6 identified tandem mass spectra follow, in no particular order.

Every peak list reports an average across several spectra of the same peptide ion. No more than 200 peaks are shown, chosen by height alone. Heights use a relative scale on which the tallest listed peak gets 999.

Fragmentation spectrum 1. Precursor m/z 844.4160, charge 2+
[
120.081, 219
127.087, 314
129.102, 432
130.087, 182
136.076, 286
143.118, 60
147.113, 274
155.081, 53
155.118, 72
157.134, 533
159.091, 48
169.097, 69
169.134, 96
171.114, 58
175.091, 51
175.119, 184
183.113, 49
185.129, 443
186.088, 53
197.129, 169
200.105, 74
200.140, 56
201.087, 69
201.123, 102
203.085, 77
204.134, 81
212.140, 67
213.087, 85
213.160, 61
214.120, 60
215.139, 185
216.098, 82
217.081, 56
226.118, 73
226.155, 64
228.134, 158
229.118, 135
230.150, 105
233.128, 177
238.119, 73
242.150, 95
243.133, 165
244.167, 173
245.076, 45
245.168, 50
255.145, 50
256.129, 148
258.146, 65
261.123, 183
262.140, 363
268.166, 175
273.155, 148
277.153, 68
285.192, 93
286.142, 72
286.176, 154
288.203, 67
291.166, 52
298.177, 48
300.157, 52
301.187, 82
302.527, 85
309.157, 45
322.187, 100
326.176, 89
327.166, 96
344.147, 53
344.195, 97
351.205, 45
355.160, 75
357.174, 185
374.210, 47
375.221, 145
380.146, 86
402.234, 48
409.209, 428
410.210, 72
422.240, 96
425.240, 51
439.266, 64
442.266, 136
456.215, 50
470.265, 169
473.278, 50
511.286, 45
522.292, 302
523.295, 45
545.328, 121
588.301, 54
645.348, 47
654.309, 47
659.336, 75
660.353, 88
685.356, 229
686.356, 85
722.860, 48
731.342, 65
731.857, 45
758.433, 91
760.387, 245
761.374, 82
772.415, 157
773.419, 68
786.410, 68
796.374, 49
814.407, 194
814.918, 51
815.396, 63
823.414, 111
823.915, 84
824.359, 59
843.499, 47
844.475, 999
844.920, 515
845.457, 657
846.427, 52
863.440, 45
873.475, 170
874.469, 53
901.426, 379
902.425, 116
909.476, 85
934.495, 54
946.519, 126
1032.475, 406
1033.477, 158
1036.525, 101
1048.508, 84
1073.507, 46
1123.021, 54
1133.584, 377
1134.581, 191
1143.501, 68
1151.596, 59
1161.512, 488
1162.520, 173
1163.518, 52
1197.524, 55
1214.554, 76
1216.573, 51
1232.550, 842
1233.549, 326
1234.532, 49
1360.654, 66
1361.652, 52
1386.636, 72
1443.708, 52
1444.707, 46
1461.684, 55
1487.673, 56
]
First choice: ALTK[+42.0106]AEMSEYLFDK - confident
Intensity explained: 40%
Assignments: F immonium = 120.081, y1-H2O = 129.102, y1-NH3 = 130.087, Y immonium = 136.076, K(ac) immonium = 143.118, y1 = 147.113, a2 = 157.134, b2 = 185.129, int(LT-H2O) = 197.129, int(AE) = 201.087, int(LT) = 215.139, int(SE) = 217.081, int(K[+42.0106]A) = 242.150, y2 = 262.140, b3-H2O = 268.166, int(YL) = 277.153, b3 = 286.176, int(SEY) = 380.146, y3 = 409.209, y3 M+1 = 410.210, y4 = 522.292, y4 M+1 = 523.295, y5 = 685.356, y5 M+1 = 686.356, y7 = 901.426, y7 M+1 = 902.425, y8 = 1032.475, y8 M+1 = 1033.477, y9-H2O = 1143.501, y9 = 1161.512, y9 M+1 = 1162.520, y9 M+2 = 1163.518, y10 = 1232.550, y10 M+1 = 1233.549

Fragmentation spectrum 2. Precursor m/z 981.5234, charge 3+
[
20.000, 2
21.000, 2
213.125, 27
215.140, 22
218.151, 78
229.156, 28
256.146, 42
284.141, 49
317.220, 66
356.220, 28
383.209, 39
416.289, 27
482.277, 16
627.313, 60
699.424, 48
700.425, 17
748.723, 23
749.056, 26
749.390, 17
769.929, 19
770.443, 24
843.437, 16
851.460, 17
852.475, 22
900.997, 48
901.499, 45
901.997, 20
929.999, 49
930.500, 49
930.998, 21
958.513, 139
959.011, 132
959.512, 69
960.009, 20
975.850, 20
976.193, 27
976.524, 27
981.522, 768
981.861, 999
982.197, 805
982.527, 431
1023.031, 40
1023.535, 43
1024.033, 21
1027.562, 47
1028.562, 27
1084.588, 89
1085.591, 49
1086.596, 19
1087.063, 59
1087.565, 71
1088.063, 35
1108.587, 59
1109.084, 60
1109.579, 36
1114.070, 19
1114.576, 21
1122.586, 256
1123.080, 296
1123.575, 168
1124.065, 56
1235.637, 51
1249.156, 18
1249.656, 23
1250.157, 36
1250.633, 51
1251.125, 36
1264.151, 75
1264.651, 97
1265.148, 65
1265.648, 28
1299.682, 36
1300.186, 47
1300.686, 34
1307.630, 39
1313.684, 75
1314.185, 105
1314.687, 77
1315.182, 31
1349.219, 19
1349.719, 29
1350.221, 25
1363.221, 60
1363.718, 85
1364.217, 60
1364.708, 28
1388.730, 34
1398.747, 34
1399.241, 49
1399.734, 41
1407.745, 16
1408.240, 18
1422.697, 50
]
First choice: AIREIMALADLANRYVDEQAPWVVAK - fairly confident
Intensity explained: 86%
Assignments: y2 = 218.151, int(PW-CO) = 256.146, int(PW) = 284.141, y3 = 317.220, int(PWV) = 383.209, y4 = 416.289, int(PWVV) = 482.277, y6 = 699.424, y6 M+1 = 700.425, b14^2+ = 769.929, b14^2+ M+1 = 770.443, b15^2+ = 851.460, b16^2+ = 900.997, b16^2+ M+1 = 901.499, b16^2+ M+2 = 901.997, y16^2+ = 929.999, y16^2+ M+1 = 930.500, y16^2+ M+2 = 930.998, b17^2+ = 958.513, b17^2+ M+1 = 959.011, b17^2+ M+2 = 959.512, b17^2+ M+3 = 960.009, precursor-NH3^3+ = 975.850, precursor-NH3^3+ M+1 = 976.193, precursor-NH3^3+ M+2 = 976.524, precursor^3+ = 981.522, precursor^3+ M+1 = 981.861, precursor^3+ M+2 = 982.197, precursor^3+ M+3 = 982.527, b18^2+ = 1023.031, b18^2+ M+1 = 1023.535, b18^2+ M+2 = 1024.033, y9 = 1027.562, y9 M+1 = 1028.562, b10 = 1084.588, b10 M+1 = 1085.591, b10 M+2 = 1086.596, b19^2+ = 1087.063, b19^2+ M+1 = 1087.565, b19^2+ M+2 = 1088.063, b20-NH3^2+ = 1114.070, b20-NH3^2+ M+1 = 1114.576, b20^2+ = 1122.586, b20^2+ M+1 = 1123.080, b20^2+ M+2 = 1123.575, b20^2+ M+3 = 1124.065, b22^2+ = 1264.151, b22^2+ M+1 = 1264.651, b22^2+ M+2 = 1265.148, b22^2+ M+3 = 1265.648, b23^2+ = 1313.684, b23^2+ M+1 = 1314.185, b23^2+ M+2 = 1314.687, b23^2+ M+3 = 1315.182, b24^2+ = 1363.221, b24^2+ M+1 = 1363.718, b24^2+ M+2 = 1364.217, b24^2+ M+3 = 1364.708, b25^2+ = 1398.747, b25^2+ M+1 = 1399.241, b25^2+ M+2 = 1399.734

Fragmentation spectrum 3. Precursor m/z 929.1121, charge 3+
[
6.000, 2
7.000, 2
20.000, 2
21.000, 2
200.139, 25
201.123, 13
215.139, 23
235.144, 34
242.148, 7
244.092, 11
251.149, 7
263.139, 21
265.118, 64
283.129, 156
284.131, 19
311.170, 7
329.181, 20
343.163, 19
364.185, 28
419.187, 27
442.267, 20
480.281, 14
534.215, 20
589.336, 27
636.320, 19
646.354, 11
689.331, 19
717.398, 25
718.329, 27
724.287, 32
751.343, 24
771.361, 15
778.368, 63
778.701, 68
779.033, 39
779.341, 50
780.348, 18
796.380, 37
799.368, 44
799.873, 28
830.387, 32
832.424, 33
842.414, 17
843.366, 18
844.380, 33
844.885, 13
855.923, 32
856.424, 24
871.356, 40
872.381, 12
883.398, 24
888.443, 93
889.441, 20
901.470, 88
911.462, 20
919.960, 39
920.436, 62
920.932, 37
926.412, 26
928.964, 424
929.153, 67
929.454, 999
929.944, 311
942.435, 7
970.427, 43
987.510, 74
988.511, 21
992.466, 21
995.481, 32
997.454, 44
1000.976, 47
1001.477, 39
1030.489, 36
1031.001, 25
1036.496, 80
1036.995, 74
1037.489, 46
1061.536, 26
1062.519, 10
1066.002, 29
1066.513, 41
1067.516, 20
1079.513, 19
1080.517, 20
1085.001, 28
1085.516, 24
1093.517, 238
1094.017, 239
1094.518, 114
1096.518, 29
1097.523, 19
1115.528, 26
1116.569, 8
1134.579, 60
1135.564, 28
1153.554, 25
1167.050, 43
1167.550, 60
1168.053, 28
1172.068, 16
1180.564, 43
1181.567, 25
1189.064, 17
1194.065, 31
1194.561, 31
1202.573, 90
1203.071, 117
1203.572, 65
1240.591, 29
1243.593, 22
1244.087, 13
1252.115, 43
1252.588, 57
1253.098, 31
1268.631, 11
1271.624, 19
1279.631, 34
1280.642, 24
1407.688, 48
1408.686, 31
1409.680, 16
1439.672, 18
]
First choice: AKELFGADYANVQPHSGSQANFAVYT - confident
Intensity explained: 39%
Assignments: b2 = 200.139, int(VY-CO) = 235.144, int(GAD) = 244.092, int(VY) = 263.139, y2-H2O = 265.118, y2 = 283.129, y2 M+1 = 284.131, b3-H2O = 311.170, b3 = 329.181, y3-H2O = 364.185, b4 = 442.267, b5 = 589.336, b6 = 646.354, b7 = 717.398, b8 = 832.424, b16-H2O^2+ = 855.923, b16-H2O^2+ M+1 = 856.424, b19-NH3^2+ = 992.466, b9 = 995.481, b19^2+ = 1000.976, b19^2+ M+1 = 1001.477, b20^2+ = 1036.496, b20^2+ M+1 = 1036.995, b20^2+ M+2 = 1037.489, b10 = 1066.513, b10 M+1 = 1067.516, b21-NH3^2+ = 1085.001, b21-NH3^2+ M+1 = 1085.516, b21^2+ = 1093.517, b21^2+ M+1 = 1094.017, b21^2+ M+2 = 1094.518, b22^2+ = 1167.050, b22^2+ M+1 = 1167.550, b22^2+ M+2 = 1168.053, b11 = 1180.564, b11 M+1 = 1181.567, b23-NH3^2+ = 1194.065, b23-NH3^2+ M+1 = 1194.561, b23^2+ = 1202.573, b23^2+ M+1 = 1203.071, b23^2+ M+2 = 1203.572, b24-NH3^2+ = 1243.593, b24-NH3^2+ M+1 = 1244.087, b24^2+ = 1252.115, b12 = 1279.631, b12 M+1 = 1280.642, b13 = 1407.688, b13 M+1 = 1408.686, b13 M+2 = 1409.680

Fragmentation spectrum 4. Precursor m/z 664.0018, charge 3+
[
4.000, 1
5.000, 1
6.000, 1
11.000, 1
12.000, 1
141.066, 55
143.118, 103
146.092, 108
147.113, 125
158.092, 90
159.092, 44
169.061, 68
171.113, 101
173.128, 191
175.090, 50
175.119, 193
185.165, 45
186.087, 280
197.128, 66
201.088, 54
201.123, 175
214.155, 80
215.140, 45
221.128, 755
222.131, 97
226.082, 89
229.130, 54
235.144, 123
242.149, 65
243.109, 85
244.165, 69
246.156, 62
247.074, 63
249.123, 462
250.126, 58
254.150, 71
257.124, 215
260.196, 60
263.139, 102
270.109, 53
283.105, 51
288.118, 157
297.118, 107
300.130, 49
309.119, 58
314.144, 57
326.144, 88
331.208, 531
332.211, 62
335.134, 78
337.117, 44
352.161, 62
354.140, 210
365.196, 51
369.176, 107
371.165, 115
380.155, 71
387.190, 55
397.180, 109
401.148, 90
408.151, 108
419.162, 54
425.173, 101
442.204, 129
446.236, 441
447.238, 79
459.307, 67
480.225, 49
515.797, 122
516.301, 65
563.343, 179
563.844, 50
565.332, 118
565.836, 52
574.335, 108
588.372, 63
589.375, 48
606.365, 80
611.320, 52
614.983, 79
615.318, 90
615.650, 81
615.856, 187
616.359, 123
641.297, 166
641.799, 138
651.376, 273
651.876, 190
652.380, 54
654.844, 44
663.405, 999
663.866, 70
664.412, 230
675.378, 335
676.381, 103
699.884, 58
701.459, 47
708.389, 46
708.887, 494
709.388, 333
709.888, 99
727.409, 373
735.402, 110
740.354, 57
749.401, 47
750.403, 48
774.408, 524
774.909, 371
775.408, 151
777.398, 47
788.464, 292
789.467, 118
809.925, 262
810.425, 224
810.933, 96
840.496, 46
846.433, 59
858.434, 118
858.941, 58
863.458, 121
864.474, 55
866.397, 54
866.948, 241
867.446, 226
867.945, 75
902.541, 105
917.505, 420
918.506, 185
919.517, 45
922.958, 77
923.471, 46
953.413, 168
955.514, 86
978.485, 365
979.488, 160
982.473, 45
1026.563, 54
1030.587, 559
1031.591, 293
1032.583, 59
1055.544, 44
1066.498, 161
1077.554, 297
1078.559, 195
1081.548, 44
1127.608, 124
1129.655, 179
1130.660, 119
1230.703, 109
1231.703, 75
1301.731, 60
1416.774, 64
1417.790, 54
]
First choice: AGQN[+0.9840]AMDATVLEITKDGVR - confident
Intensity explained: 50%
Assignments: y1-NH3 = 158.092, int(TV-CO) = 173.128, y1 = 175.119, int(GQ) = 186.087, int(IT-H2O) = 197.128, int(TV) = 201.123, int(IT) = 215.140, a3 = 229.130, int(MD) = 247.074, b3 = 257.124, int(DAT-H2O) = 270.109, int(DAT) = 288.118, y3 = 331.208, y3 M+1 = 332.211, b4-H2O = 354.140, int(DATV) = 387.190, int(MDAT) = 419.162, b5-H2O = 425.173, y4 = 446.236, y4 M+1 = 447.238, y9^2+ = 515.797, y9^2+ M+1 = 516.301, y10^2+ = 565.332, y10^2+ M+1 = 565.836, y5 = 574.335, y11^2+ = 615.856, y11^2+ M+1 = 616.359, y12^2+ = 651.376, y12^2+ M+1 = 651.876, y12^2+ M+2 = 652.380, y6 = 675.378, y6 M+1 = 676.381, y13-H2O^2+ = 699.884, y13^2+ = 708.887, y13^2+ M+1 = 709.388, y13^2+ M+2 = 709.888, y14^2+ = 774.408, y14^2+ M+1 = 774.909, y14^2+ M+2 = 775.408, y7 = 788.464, y7 M+1 = 789.467, y15^2+ = 809.925, y15^2+ M+1 = 810.425, y15^2+ M+2 = 810.933, y16-H2O^2+ = 858.434, y16-H2O^2+ M+1 = 858.941, y8 = 917.505, y8 M+1 = 918.506, y8 M+2 = 919.517, y17-NH3^2+ = 922.958, y17-NH3^2+ M+1 = 923.471, y9 = 1030.587, y9 M+1 = 1031.591, y9 M+2 = 1032.583, y10 = 1129.655, y10 M+1 = 1130.660, y11 = 1230.703, y11 M+1 = 1231.703, y12 = 1301.731, y13 = 1416.774, y13 M+1 = 1417.790

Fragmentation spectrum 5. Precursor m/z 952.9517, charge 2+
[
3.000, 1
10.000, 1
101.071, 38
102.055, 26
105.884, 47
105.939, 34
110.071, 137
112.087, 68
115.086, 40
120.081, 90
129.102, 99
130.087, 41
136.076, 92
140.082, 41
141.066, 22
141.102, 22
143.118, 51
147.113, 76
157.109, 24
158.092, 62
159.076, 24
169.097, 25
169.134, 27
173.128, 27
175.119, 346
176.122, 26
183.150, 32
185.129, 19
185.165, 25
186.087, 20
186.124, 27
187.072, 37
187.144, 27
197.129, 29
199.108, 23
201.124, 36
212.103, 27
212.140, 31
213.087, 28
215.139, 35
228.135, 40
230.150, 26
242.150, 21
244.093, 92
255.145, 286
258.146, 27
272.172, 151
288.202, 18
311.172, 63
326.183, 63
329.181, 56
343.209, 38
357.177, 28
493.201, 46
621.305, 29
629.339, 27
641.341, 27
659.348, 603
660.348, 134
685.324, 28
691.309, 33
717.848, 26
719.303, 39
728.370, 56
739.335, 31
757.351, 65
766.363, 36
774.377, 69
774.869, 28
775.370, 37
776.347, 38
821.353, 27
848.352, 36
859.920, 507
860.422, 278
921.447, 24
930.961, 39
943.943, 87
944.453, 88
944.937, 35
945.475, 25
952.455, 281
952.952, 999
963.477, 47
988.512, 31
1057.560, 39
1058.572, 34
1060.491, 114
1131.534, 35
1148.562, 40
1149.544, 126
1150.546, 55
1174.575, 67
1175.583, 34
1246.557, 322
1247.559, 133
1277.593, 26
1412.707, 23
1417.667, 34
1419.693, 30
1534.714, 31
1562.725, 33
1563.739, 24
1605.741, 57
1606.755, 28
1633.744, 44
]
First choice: ADGINPEELLGDSSAAAPR and a sodium ion in place of a proton (+21.982 Da), position not fixed by the fragments - fairly confident
Assignments: E immonium = 102.055, R-NH3 immonium = 112.087, int(SA-H2O) = 141.066, int(AP-CO) = 141.102, y1-H2O = 157.109, y1-NH3 = 158.092, int(SA) = 159.076, int(AP) = 169.097, y1 = 175.119, y1 M+1 = 176.122, int(NP) = 212.103, int(IN) = 228.135, y2-NH3 = 255.145, y2 = 272.172, int(AAAP) = 311.172, y3-NH3 = 326.183, y3 = 343.209, b5 = 493.201, y7-H2O = 641.341, y7 = 659.348, y7 M+1 = 660.348, a7 = 691.309, b7 = 719.303, y8-NH3 = 757.351, y8 = 774.377, y8 M+1 = 775.370, b8 = 848.352, precursor-H2O^2+ = 943.943, precursor-H2O^2+ M+1 = 944.453, precursor^2+ = 952.952, y11 = 1057.560, y11 M+1 = 1058.572, b11 = 1131.534, b12 = 1246.557, b12 M+1 = 1247.559, y14 = 1412.707, a17 = 1605.741, a17 M+1 = 1606.755, b17 = 1633.744

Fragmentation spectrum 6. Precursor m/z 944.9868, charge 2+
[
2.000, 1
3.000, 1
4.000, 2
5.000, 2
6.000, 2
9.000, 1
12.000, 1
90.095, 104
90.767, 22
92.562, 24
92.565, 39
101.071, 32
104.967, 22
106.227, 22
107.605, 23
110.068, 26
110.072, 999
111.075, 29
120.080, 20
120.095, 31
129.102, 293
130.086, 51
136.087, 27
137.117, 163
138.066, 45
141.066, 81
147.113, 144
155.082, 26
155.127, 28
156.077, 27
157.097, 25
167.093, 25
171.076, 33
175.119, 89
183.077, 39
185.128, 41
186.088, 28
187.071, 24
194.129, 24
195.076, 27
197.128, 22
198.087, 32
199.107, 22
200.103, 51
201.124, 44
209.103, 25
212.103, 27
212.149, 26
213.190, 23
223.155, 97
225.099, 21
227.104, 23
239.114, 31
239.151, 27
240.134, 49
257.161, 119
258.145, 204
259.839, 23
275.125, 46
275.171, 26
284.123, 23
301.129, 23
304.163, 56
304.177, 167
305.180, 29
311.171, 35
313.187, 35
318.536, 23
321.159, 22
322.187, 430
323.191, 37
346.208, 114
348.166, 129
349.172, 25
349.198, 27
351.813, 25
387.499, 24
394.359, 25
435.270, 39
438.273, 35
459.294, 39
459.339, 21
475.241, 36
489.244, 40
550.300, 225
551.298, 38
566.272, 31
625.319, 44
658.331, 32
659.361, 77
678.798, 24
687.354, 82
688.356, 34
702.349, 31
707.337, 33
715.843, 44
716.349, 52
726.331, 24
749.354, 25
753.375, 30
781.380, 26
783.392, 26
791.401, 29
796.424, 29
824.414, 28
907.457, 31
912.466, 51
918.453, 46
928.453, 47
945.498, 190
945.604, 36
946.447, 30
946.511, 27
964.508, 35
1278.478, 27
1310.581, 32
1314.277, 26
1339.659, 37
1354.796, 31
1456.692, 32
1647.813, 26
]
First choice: AIHLDHHTKFDDIAQK - confident
Intensity explained: 55%
Assignments: Q immonium = 101.071, H immonium = 110.072, H immonium M+1 = 111.075, F immonium = 120.080, y1-H2O = 129.102, y1-NH3 = 130.086, y1 = 147.113, b2 = 185.128, int(AQ) = 200.103, int(HT) = 239.114, y2-H2O = 257.161, y2-NH3 = 258.145, int(HH) = 275.125, y2 = 275.171, b3-H2O = 304.177, b3-H2O M+1 = 305.180, int(IAQ) = 313.187, b3 = 322.187, b3 M+1 = 323.191, y3 = 346.208, b4 = 435.270, y4 = 459.294, b5 = 550.300, b5 M+1 = 551.298, b11^2+ = 658.331, a6 = 659.361, b6 = 687.354, b6 M+1 = 688.356, b12-NH3^2+ = 707.337, b12^2+ = 715.843, b12^2+ M+1 = 716.349, a7 = 796.424, b7 = 824.414, b8-H2O = 907.457, y8 = 964.508

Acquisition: In terms of species, the sample is from Escherichia coli. Precursor fragmentation: HCD.